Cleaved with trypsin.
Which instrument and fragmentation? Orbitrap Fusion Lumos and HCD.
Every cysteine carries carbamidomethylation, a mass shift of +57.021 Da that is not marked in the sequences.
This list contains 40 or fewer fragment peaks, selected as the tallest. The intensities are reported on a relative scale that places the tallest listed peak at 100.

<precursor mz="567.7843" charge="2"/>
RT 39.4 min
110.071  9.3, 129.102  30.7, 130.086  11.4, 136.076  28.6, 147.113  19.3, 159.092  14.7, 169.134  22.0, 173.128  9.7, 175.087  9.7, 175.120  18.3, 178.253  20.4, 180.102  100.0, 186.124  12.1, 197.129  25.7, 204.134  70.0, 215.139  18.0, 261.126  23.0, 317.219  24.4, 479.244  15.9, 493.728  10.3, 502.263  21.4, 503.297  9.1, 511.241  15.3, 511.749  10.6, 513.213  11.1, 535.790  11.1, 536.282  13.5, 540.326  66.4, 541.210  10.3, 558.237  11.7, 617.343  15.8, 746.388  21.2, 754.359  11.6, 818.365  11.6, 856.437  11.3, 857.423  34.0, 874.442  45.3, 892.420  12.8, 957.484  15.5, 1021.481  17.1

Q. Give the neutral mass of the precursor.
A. The neutral mass is 1133.554 Da, from (m/z − 1.00728) × 2.

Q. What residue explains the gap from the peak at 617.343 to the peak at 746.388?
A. Here the gap is 129.045, a match for glutamate (E) with its residue mass of 129.043.

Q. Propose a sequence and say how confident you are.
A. IM[Oxidation]QENWIGK
Estimated confidence: 0.99

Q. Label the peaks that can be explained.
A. [(129.102, "y1-H2O"), (130.086, "y1-NH3"), (147.113, "y1"), (159.092, "Imm-W"), (186.124, "y2-H2O"), (197.129, "b2-CH4SO"), (204.134, "y2"), (261.126, "b2"), (317.219, "y3"), (479.244, "y8-CH4SO++"), (503.297, "y4"), (511.241, "y8++"), (617.343, "y5"), (746.388, "y6"), (856.437, "y7-H2O"), (857.423, "y7-NH3"), (874.442, "y7"), (957.484, "y8-CH4SO"), (1021.481, "y8")]

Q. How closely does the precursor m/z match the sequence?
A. Theory gives m/z 567.7842; the error is then +0.1 ppm.